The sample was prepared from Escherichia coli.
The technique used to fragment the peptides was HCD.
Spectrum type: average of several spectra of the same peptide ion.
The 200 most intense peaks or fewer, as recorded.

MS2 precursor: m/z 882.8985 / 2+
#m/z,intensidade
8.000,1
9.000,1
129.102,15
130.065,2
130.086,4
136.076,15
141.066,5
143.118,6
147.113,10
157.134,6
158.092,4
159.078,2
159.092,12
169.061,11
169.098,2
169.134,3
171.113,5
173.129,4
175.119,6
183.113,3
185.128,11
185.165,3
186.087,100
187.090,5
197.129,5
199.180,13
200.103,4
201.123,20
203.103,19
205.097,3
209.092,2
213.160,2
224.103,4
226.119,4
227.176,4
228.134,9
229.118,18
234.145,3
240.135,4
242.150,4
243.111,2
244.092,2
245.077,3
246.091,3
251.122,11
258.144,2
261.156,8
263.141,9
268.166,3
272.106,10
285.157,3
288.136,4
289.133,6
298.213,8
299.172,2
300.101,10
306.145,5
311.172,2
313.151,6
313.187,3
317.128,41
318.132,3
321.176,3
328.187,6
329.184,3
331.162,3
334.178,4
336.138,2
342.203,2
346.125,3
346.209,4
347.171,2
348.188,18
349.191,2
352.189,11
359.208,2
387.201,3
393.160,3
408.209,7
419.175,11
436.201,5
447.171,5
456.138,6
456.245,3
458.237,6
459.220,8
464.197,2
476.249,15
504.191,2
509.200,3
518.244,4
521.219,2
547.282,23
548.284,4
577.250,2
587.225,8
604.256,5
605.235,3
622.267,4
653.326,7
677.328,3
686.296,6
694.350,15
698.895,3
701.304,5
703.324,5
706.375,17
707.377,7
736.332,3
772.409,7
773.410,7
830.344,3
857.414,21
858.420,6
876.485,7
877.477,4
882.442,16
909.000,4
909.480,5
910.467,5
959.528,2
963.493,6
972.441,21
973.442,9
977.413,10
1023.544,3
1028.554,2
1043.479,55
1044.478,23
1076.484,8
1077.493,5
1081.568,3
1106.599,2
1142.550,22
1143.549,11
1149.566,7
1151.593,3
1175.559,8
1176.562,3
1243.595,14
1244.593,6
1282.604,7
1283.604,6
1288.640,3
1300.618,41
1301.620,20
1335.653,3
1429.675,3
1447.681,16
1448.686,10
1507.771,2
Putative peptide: AN[+0.9840]MFGTVADYFAQSNK 99%
Mods: deamidation on N2
Intensity explained: 42%
Bonds covered: 13 of 15
Stretches of unproven order: A1-M3
Peaks accounted for: y1-H2O (129.102), y1-NH3 (130.086), imm(Y) (136.076), y1 (147.113), a2 (159.078), b2-H2O (169.061), internal GTV-H2O (240.135), internal GTV (258.144), y2 (261.156), internal FGT-H2O (288.136), b3-H2O (300.101), internal FGT (306.145), internal GTVA (329.184), y3-NH3 (331.162), internal MFG (336.138), internal FAQ (347.171), y3 (348.188), y3 M+1 (349.191), b4-H2O (447.171), y4-H2O (458.237), y4-NH3 (459.220), y4 (476.249), b5-H2O (504.191), y5 (547.282), y5 M+1 (548.284), b6-H2O (605.235), y6-NH3 (677.328), y6 (694.350), y7 (857.414), y7 M+1 (858.420), y8 (972.441), y8 M+1 (973.442), y9 (1043.479), y9 M+1 (1044.478), y10 (1142.550), y10 M+1 (1143.549), y11 (1243.595), y11 M+1 (1244.593), y12-H2O (1282.604), y12-H2O M+1 (1283.604), y12 (1300.618), y12 M+1 (1301.620), y13-H2O (1429.675), y13 (1447.681), y13 M+1 (1448.686)